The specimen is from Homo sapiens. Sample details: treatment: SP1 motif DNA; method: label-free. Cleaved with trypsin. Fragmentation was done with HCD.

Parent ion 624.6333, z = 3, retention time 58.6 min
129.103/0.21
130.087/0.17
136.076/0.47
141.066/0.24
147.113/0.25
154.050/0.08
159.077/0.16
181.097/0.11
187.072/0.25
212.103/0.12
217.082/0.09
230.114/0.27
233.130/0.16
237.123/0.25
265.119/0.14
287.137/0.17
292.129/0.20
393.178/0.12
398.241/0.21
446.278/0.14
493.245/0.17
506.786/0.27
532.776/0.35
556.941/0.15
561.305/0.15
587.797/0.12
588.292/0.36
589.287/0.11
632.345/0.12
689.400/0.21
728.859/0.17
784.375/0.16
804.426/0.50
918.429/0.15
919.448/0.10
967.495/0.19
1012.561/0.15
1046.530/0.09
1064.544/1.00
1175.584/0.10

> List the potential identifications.
1) ADTQTYQPYN[Deamidated]KDWIK, 0.99

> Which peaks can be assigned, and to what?
129.10 -> y1-H2O, 130.09 -> y1-NH3, 136.08 -> Imm-Y, 147.11 -> y1, 159.08 -> a2, 187.07 -> b2, 212.10 -> TQ-H2O internal, 217.08 -> DT internal, 230.11 -> TQ internal, 237.12 -> TY-CO internal, 265.12 -> TY internal, 292.13 -> YQ internal, 393.18 -> QTY internal, 446.28 -> y3, 532.78 -> y8^2+, 561.31 -> y4, 587.80 -> y9-H2O^2+, 588.29 -> y9-NH3^2+, 689.40 -> y5, 728.86 -> y11^2+, 784.38 -> y12-NH3^2+, 804.43 -> y6, 967.50 -> y7, 1046.53 -> y8-H2O, 1064.54 -> y8, 1175.58 -> y9-NH3

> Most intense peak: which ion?
At m/z 1064.544: y8, corresponding to the last 8 residues (PYNKDWIK), charge 1+.

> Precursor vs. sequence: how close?
Calc. m/z 624.6319, error +2.3 ppm.